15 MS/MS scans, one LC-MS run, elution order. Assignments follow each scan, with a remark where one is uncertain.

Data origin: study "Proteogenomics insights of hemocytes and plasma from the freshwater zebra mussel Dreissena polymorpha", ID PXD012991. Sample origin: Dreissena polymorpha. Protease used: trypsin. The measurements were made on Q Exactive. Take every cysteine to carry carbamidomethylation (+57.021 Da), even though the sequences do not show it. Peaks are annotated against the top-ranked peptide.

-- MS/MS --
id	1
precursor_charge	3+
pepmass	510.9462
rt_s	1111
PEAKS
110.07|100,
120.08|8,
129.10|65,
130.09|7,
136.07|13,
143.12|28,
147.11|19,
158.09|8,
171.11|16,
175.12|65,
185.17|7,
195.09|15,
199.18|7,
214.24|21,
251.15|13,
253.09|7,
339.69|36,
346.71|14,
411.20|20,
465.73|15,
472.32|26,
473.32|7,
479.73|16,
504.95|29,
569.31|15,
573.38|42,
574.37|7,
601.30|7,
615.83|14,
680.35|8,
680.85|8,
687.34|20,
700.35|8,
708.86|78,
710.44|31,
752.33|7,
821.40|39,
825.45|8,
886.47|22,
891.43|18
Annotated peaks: 110.07 (immonium H) | 175.12 (y1) | 573.38 (y5) | 821.40 (b7) | 710.44 (y6) | 504.95 (precursor-H2O^3) | 143.12 (a2) | 472.32 (y4) | 411.20 (b7^2) | 479.73 (b8^2) | 171.11 (b2) | 569.31 (b5) | 346.71 (y6-H2O^2) | 158.09 (y1-NH3) | 825.45 (y7) | 253.09 (internal-HD)
Best candidate: GLRNQHDHTALLR
Conf.: very strong, 99%
Next best: nothing close

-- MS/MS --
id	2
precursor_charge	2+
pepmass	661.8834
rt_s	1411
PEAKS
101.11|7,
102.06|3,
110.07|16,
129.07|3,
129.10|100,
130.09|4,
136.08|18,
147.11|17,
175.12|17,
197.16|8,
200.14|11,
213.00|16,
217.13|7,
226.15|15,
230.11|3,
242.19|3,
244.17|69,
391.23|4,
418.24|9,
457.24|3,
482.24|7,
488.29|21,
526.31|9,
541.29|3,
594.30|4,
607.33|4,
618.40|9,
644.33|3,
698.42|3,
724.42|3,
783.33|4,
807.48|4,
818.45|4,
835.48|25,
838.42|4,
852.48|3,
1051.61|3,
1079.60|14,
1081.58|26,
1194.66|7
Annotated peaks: 129.10 (y1-H2O) | 244.17 (y2) | 1081.58 (y9) | 835.48 (b7) | 488.29 (y4) | 147.11 (y1) | 110.07 (immonium H) | 226.15 (y2-H2O) | 1079.60 (b9) | 418.24 (b7^2) | 1194.66 (y10) | 101.11 (a1) | 391.23 (y3) | 807.48 (a7) | 130.09 (y1-NH3) | 818.45 (b7-NH3) | 698.42 (b6) | 230.11 (internal-TQ) | 242.19 (b2) | 724.42 (y6) | 457.24 (internal-TQQV) | 852.48 (y7) | 541.29 (y9^2)
Best candidate: KITQQVHPFPK
Conf.: very strong, 99%
Next best: nothing close

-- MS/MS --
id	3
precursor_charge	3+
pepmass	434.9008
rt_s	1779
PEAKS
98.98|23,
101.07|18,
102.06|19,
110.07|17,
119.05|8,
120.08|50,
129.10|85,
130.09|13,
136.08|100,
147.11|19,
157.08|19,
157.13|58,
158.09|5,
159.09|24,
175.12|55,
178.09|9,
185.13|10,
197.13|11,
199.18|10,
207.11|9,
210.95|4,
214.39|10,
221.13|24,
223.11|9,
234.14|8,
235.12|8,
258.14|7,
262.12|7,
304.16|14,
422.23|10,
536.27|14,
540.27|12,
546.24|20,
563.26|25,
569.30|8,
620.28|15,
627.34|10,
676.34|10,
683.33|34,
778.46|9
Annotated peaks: 175.12 (y1) | 563.26 (y4) | 546.24 (y4-NH3) | 102.06 (immonium E) | 101.07 (immonium Q) | 304.16 (y2) | 627.34 (b5) | 676.34 (y5) | 158.09 (y1-NH3)
Best candidate: KLQQELQMER
Conf.: strong, 90%
Next best: nothing close

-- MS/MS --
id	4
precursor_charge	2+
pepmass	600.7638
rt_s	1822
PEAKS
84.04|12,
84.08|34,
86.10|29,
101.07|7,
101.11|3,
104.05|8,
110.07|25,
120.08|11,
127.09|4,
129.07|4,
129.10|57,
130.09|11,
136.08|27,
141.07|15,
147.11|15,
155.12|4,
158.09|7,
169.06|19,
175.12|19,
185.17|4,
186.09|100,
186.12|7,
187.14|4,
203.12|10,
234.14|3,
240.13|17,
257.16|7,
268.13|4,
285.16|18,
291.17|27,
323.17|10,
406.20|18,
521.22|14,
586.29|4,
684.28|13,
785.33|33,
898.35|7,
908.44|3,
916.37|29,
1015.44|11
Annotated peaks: 186.09 (b2) | 129.10 (y1-H2O) | 84.08 (immonium K-NH3) | 785.33 (y7) | 916.37 (y8) | 136.08 (immonium Y) | 291.17 (y3) | 169.06 (b2-NH3) | 406.20 (y4) | 285.16 (b3) | 147.11 (y1) | 521.22 (y5) | 1015.44 (y9) | 130.09 (y1-NH3) | 104.05 (immonium M) | 158.09 (a2) | 898.35 (y8-H2O) | 257.16 (a3) | 268.13 (b3-NH3) | 234.14 (y2) | 101.11 (immonium K)
Best candidate: ANVMTYDDGSK
Conf.: very strong, 99%
Next best: nothing close

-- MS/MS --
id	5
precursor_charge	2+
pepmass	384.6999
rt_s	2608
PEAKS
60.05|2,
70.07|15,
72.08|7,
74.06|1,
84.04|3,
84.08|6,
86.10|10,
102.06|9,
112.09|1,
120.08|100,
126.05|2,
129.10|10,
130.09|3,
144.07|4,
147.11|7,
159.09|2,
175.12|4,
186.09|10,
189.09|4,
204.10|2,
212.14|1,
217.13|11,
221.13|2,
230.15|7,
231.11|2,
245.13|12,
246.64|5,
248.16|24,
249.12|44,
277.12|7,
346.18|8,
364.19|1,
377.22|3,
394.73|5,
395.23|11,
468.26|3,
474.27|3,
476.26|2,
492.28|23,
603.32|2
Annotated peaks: nothing assigned
Best candidate: unknown

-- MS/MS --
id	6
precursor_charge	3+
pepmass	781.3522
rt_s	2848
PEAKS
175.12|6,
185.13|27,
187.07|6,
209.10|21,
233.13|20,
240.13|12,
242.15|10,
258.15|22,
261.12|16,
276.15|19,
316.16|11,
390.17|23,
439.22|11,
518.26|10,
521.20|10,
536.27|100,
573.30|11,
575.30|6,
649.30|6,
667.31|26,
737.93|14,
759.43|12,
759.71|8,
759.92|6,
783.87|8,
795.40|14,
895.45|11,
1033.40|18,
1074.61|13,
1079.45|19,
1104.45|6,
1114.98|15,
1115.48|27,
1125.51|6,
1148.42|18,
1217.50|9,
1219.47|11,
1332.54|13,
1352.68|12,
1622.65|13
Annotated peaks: 536.27 (y4) | 1115.48 (y18^2+i) | 185.13 (b2) | 667.31 (y5) | 390.17 (internal-PYE) | 258.15 (y2-H2O) | 233.13 (internal-PY-CO) | 276.15 (y2) | 1079.45 (y17^2) | 261.12 (internal-PY) | 1114.98 (y18^2) | 795.40 (y6) | 1332.54 (b11) | 439.22 (y3) | 518.26 (y4-H2O) | 521.20 (internal-MPYE) | 242.15 (b3) | 1125.51 (y9) | 187.07 (internal-GE) | 649.30 (y5-H2O)
Best candidate: LAGEEWREMDDSQKMPYEK
Conf.: very strong, 99%
Next best: nothing close

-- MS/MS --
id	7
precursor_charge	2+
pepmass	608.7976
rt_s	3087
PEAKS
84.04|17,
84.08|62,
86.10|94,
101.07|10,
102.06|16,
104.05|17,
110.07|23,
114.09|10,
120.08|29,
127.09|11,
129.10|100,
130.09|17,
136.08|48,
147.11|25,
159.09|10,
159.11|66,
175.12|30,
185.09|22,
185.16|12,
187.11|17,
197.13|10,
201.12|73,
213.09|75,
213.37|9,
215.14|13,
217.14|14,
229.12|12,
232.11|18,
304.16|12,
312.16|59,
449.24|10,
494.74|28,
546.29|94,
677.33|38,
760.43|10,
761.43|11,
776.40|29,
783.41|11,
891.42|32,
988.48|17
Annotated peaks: 129.10 (y1-H2O) | 546.29 (y5) | 86.10 (immonium L/I) | 213.09 (internal-PD) | 201.12 (a2) | 84.08 (immonium K-NH3) | 312.16 (internal-PDV) | 677.33 (y6) | 891.42 (y8) | 776.40 (y7) | 494.74 (y9^2) | 147.11 (y1) | 185.09 (internal-PS) | 988.48 (y9) | 104.05 (immonium M) | 84.04 (immonium Q-NH3) | 130.09 (y1-NH3) | 229.12 (b2) | 449.24 (y4) | 101.07 (immonium Q)
Best candidate: DIPDVMPSQSK
Conf.: very strong, 99%
Next best: nothing close

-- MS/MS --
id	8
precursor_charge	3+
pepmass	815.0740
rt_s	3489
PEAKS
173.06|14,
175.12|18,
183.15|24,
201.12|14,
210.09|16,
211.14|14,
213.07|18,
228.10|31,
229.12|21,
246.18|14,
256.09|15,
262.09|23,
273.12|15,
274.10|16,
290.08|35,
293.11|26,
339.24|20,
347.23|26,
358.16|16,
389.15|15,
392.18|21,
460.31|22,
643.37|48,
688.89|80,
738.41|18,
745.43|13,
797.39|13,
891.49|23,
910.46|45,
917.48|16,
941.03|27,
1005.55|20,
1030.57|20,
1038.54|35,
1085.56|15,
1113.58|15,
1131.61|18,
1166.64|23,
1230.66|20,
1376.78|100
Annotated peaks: 1376.78 (y12) | 688.89 (y12^2) | 910.46 (y8) | 1038.54 (y9) | 290.08 (internal-CE) | 941.03 (y16^2) | 293.11 (internal-EY) | 347.23 (y3) | 183.15 (internal-IP-CO) | 891.49 (y15^2) | 262.09 (internal-TC) | 1166.64 (y10) | 460.31 (y4) | 229.12 (internal-EV) | 392.18 (internal-VEY) | 1005.55 (y17^2) | 339.24 (internal-PIK) | 738.41 (y6) | 274.10 (b3) | 358.16 (internal-EVE) | 256.09 (b3-H2O) | 1085.56 (y18^2) | 389.15 (internal-CEV) | 201.12 (internal-TV) | 211.14 (internal-IP) | 246.18 (y2) | 173.06 (b2) | 745.43 (y13^2)
Best candidate: DGTCEVEYIPIKKGDYDITVK
Conf.: very strong, 99%
Next best: nothing close

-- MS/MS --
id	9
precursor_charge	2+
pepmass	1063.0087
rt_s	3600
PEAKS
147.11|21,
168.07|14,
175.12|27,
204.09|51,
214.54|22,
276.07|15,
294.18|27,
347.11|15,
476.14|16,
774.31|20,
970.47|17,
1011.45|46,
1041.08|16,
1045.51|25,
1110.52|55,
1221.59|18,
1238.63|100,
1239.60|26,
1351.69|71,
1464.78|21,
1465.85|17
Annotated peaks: 1238.63 (y10) | 1351.69 (y11) | 1110.52 (y9) | 1011.45 (y8) | 294.18 (y2) | 1464.78 (y12) | 147.11 (y1) | 774.31 (b7) | 1221.59 (y10-NH3) | 970.47 (y16^2) | 476.14 (internal-CDAE) | 276.07 (internal-CD)
Best candidate: GQCDAELIKVCNENSLFK
Conf.: strong, 90%
Next best: nothing close

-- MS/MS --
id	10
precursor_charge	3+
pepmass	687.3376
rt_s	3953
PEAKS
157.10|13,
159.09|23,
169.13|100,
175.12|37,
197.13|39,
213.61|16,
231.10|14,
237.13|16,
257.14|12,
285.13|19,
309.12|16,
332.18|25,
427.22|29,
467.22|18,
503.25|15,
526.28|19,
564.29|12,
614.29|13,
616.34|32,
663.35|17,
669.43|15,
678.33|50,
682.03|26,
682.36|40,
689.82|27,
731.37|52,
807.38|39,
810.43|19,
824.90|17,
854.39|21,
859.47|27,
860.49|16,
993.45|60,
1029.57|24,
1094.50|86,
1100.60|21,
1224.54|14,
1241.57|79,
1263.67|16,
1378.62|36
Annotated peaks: 169.13 (internal-VP-CO) | 1094.50 (y8) | 1241.57 (y9) | 993.45 (y7) | 678.33 (y5) | 197.13 (internal-VP) | 807.38 (y6) | 175.12 (y1) | 1378.62 (y10) | 427.22 (internal-PVTE) | 689.82 (y10^2) | 159.09 (immonium W) | 854.39 (y13^2) | 526.28 (internal-PVTEV) | 285.13 (internal-HF) | 467.22 (internal-TEVH) | 663.35 (internal-PVTEVH) | 237.13 (internal-VH) | 1224.54 (y9-NH3) | 231.10 (internal-TE) | 157.10 (b2) | 257.14 (internal-HF-CO) | 564.29 (y4)
Best candidate: GVPVTEVHFTWENQNFR
Conf.: very strong, 99%
Next best: nothing close

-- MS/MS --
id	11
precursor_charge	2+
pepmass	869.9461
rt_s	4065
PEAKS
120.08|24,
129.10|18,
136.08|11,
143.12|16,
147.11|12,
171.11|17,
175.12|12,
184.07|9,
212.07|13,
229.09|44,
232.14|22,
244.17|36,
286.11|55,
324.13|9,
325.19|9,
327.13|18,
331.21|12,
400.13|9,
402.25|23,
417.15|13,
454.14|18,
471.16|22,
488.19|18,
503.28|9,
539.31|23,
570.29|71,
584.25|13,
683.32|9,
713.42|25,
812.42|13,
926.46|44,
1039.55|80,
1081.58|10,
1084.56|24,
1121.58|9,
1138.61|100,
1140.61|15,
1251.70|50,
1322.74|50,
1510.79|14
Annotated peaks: 1138.61 (y10) | 1039.55 (y9) | 286.11 (b3) | 1322.74 (y12) | 1251.70 (y11) | 229.09 (b2) | 926.46 (y8) | 402.25 (y4) | 539.31 (y5) | 232.14 (y2) | 471.16 (b5-NH3) | 488.19 (b5) | 171.11 (internal-AV) | 143.12 (internal-AV-CO) | 1510.79 (y14) | 584.25 (b6-NH3) | 417.15 (b4) | 212.07 (b2-NH3) | 812.42 (y7) | 331.21 (y3) | 175.12 (y1) | 400.13 (b4-NH3) | 683.32 (b7-NH3)
Best candidate: NNGMAIVLNCIHAVGR
Conf.: very strong, 99%
Next best: nothing close

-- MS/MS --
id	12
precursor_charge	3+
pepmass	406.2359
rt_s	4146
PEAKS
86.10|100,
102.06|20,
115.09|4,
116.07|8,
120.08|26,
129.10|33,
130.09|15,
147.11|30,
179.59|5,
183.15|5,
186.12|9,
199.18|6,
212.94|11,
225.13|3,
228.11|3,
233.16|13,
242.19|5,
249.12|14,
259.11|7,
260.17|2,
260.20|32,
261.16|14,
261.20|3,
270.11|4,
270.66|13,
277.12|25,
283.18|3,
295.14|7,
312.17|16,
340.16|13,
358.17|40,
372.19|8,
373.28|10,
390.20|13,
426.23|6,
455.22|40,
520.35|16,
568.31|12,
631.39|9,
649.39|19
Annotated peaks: 86.10 (immonium L/I) | 455.22 (b5) | 358.17 (b4) | 129.10 (y1-H2O) | 260.20 (y2) | 147.11 (y1) | 120.08 (immonium F) | 277.12 (internal-EF) | 102.06 (immonium E) | 649.39 (y5) | 520.35 (y4) | 130.09 (y1-NH3) | 249.12 (internal-EF-CO) | 261.16 (internal-FL) | 340.16 (b4-H2O) | 233.16 (internal-FL-CO) | 390.20 (internal-LEF) | 568.31 (b6) | 373.28 (y3) | 631.39 (y5-H2O) | 186.12 (b2) | 372.19 (internal-LEF-H2O) | 259.11 (internal-EF-H2O) | 242.19 (y2-H2O) | 179.59 (b4^2) | 270.11 (internal-GDP) | 228.11 (b5^2) | 225.13 (b3-H2O)
Best candidate: GKGDPLEFLLK
Conf.: very strong, 99%
Next best: nothing close

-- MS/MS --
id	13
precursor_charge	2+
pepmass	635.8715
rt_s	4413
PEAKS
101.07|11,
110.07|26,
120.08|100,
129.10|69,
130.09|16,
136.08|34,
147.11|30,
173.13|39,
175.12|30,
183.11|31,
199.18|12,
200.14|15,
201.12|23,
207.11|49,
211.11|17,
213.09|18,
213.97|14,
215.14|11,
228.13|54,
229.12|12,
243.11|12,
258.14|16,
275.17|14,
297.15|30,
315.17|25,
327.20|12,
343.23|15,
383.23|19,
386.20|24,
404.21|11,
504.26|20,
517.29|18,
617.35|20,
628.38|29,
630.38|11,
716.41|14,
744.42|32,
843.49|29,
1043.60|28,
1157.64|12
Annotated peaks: 129.10 (y1-H2O) | 228.13 (b2) | 744.42 (y6) | 147.11 (y1) | 297.15 (b3-H2O) | 843.49 (y7) | 1043.60 (y9) | 315.17 (b3) | 386.20 (y3-H2O) | 517.29 (y4) | 211.11 (b2-NH3) | 258.14 (y2-NH3) | 130.09 (y1-NH3) | 200.14 (a2) | 275.17 (y2) | 1157.64 (y10) | 327.20 (internal-LVN) | 630.38 (y5) | 101.07 (immonium Q) | 404.21 (y3)
Best candidate: INSLVNLLEQK
Conf.: very strong, 99%
Next best: nothing close

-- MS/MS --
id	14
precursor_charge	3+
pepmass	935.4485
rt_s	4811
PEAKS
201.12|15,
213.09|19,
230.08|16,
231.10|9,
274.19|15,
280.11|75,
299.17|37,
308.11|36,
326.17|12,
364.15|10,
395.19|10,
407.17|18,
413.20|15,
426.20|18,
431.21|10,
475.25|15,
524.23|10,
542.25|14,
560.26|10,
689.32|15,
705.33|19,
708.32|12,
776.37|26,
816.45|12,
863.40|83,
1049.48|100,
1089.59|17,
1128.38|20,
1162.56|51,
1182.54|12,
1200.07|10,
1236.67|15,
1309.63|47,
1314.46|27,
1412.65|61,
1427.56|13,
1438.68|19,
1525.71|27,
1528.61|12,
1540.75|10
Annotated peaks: 863.40 (y7-NH3) | 280.11 (a2) | 1412.65 (y11) | 308.11 (b2) | 407.17 (b3) | 431.21 (internal-TSEI) | 364.15 (internal-FES) | 1540.75 (y12)
Best candidate: CFVTSEIIQWKPFCQQFESELK
Conf.: weak, 60%
Next best: nothing close

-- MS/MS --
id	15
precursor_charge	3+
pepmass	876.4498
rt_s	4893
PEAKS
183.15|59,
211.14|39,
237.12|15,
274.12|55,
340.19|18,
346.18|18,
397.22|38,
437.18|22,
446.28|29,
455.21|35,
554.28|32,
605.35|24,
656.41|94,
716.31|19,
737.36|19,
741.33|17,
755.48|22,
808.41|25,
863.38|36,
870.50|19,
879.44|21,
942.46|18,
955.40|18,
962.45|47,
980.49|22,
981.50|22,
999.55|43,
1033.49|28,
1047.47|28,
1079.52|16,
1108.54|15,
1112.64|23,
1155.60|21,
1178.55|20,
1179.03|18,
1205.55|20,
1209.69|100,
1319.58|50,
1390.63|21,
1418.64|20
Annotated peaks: 1209.69 (y10) | 656.41 (y5) | 183.15 (internal-PL-CO) | 1319.58 (b11) | 962.45 (b7) | 999.55 (y8) | 211.14 (internal-PL) | 397.22 (internal-PIW) | 863.38 (b6) | 455.21 (internal-PLED) | 554.28 (internal-PLEDV) | 446.28 (y3) | 1033.49 (b8) | 605.35 (y10^2) | 1112.64 (y9) | 755.48 (y6) | 1205.55 (b10) | 1418.64 (b12) | 870.50 (y7) | 716.31 (b5) | 340.19 (internal-PLE) | 237.12 (a2)
Best candidate: YTWQHFVAGDNVPLEDVPIWIK
Conf.: very strong, 99%
Next best: nothing close